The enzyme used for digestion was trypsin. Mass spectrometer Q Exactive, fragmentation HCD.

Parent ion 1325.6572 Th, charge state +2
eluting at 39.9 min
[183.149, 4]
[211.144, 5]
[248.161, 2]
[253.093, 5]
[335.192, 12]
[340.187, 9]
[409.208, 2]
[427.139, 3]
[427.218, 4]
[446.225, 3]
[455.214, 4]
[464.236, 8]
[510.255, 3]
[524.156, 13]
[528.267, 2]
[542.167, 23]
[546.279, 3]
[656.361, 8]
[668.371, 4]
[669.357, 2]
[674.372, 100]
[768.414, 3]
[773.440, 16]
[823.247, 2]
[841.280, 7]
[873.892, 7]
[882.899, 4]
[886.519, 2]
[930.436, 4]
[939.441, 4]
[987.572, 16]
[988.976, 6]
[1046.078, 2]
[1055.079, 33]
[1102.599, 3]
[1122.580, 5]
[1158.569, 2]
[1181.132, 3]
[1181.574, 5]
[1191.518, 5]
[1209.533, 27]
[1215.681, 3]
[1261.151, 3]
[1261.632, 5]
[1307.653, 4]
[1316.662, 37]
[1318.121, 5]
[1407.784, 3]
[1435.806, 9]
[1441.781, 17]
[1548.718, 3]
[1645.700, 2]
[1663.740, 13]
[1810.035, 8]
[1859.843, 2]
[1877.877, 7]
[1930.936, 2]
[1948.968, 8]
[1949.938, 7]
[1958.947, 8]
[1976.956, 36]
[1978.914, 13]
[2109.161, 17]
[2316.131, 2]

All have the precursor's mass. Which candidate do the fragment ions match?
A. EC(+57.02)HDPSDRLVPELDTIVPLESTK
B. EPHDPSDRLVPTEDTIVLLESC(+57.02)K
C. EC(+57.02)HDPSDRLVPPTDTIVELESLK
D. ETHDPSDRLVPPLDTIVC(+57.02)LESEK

The answer is A, EC(+57.02)HDPSDRLVPELDTIVPLESTK. Tally of matched b and y ions: 27 for A, 1 for B, 10 for C and 1 for D.

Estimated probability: 99%
Peaks accounted for: 183.149 -> int PL-CO, 211.144 -> int PL, 248.161 -> y2, 253.093 -> int HD, 335.192 -> y3, 340.187 -> int PEL, 427.139 -> b3, 427.218 -> int PLES, 446.225 -> y4-H2O, 455.214 -> int PELD, 464.236 -> y4, 524.156 -> b4-H2O, 528.267 -> int PLEST, 542.167 -> b4, 656.361 -> y6-H2O, 668.371 -> int PSDRLV, 674.372 -> y6, 773.440 -> y7, 841.280 -> b7, 873.892 -> b15-H2O^2+, 882.899 -> b15^2+, 886.519 -> y8, 930.436 -> b16-H2O^2+, 939.441 -> b16^2+, 987.572 -> y9, 988.976 -> b17^2+, 1046.078 -> y19-H2O^2+, 1055.079 -> y19^2+, 1102.599 -> y10, 1158.569 -> b20^2+, 1181.132 -> y21^2+, 1191.518 -> b10-H2O, 1209.533 -> b10, 1215.681 -> y11, 1316.662 -> parent-H2O^2+, 1441.781 -> y13, 1548.718 -> b13, 1663.740 -> b14, 1810.035 -> y16, 1877.877 -> b16, 1958.947 -> b17-H2O, 1976.956 -> b17, 2109.161 -> y19, 2316.131 -> b20